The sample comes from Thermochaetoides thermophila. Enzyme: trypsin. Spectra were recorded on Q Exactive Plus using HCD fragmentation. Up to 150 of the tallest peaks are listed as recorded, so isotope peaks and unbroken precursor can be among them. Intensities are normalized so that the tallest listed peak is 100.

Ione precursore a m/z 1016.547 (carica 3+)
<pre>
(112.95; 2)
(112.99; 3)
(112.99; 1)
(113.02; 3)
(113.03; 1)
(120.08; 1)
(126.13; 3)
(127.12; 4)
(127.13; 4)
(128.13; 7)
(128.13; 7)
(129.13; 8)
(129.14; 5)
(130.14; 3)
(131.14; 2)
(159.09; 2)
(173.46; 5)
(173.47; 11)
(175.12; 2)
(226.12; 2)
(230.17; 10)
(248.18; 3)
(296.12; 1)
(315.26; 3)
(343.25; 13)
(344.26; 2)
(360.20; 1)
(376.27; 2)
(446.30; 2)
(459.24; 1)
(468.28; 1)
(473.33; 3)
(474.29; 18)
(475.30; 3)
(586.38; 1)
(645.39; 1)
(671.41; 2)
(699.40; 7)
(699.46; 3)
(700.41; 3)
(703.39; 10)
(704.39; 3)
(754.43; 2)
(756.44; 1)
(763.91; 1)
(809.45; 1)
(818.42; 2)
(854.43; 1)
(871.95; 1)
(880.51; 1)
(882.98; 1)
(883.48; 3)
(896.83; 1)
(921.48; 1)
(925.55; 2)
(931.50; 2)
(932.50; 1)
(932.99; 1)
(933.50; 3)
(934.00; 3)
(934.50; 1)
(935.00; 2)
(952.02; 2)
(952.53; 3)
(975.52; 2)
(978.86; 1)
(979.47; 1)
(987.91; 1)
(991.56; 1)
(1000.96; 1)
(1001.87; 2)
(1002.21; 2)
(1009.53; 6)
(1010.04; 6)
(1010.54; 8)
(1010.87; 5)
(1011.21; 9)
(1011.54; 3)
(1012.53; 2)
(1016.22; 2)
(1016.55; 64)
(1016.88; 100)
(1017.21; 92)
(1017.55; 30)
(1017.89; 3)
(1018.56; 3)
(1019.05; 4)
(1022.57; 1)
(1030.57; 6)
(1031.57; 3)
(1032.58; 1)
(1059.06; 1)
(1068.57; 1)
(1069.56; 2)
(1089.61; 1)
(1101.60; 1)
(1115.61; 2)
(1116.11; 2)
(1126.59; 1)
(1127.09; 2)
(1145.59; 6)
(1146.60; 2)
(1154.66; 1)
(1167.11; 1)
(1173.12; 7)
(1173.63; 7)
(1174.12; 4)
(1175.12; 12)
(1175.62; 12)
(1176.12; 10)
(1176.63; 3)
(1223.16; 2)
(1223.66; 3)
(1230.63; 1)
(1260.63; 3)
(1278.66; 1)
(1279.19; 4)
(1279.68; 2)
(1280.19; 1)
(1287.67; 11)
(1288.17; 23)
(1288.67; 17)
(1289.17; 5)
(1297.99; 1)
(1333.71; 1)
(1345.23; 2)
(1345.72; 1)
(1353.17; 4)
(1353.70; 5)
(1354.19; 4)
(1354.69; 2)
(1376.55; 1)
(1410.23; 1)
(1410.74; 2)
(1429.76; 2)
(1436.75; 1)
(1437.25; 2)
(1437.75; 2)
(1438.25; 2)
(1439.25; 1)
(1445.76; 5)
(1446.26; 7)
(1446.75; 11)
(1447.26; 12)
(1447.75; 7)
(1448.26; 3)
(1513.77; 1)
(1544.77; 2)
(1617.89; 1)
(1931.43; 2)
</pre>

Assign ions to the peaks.
F immonium	120.08
tag reporter	126.13
tag reporter	127.12
tag reporter	127.13
tag reporter	128.13
tag reporter	128.13
tag reporter	129.13
tag reporter	129.14
tag reporter	130.14
tag reporter	131.14
y1	175.12
internal-PQ	226.12
cleaved tag	230.17
a1	315.26
b1	343.25
b1 M+1	344.26
y3	360.20
a2	446.30
b2	474.29
b2 M+1	475.30
a4	671.41
b4	699.40
b4 M+1	700.41
y6	703.39
y6 M+1	704.39
y12^2	809.45
y7	818.42
y13^2	882.98
b6	883.48
y8	931.50
y8 M+1	932.50
y14^2	933.50
y14^2 M+1	934.00
y14^2 M+2	934.50
y14^2 M+3	935.00
b13^2	952.02
b13^2 M+1	952.53
b14^2	1009.53
b14^2 M+1	1010.04
b14^2 M+2	1010.54
b7	1012.53
prec^3	1016.55
prec^3 M+1	1016.88
prec^3 M+2	1017.21
prec^3 M+3	1017.55
y9	1030.57
y9 M+1	1031.57
y9 M+2	1032.58
b15^2	1059.06
b8	1069.56
b16^2	1115.61
b16^2 M+1	1116.11
y18^2	1126.59
y18^2 M+1	1127.09
y10	1145.59
y10 M+1	1146.60
b17^2	1173.12
b17^2 M+1	1173.63
b17^2 M+2	1174.12
y19^2	1175.12
y19^2 M+1	1175.62
y19^2 M+2	1176.12
y19^2 M+3	1176.63
y20-NH3^2	1230.63
y11	1260.63
y21-H2O^2	1278.66
b19^2	1279.19
b19^2 M+1	1279.68
b19^2 M+2	1280.19
y21^2	1287.67
y21^2 M+1	1288.17
y21^2 M+2	1288.67
y21^2 M+3	1289.17
b22^2	1437.25
b22^2 M+1	1437.75
b22^2 M+2	1438.25
y12	1617.89

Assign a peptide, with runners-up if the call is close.
  [TMT6plex]-LMPQPSEGITFK[TMT6plex]DDVLDVLMANR [99%]

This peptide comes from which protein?
DNA replication licensing factor MCM7 (MCM7, G0SCH4, Chaetomium thermophilum), residues 133 to 155.

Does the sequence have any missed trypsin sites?
The peptide has 1, after K12.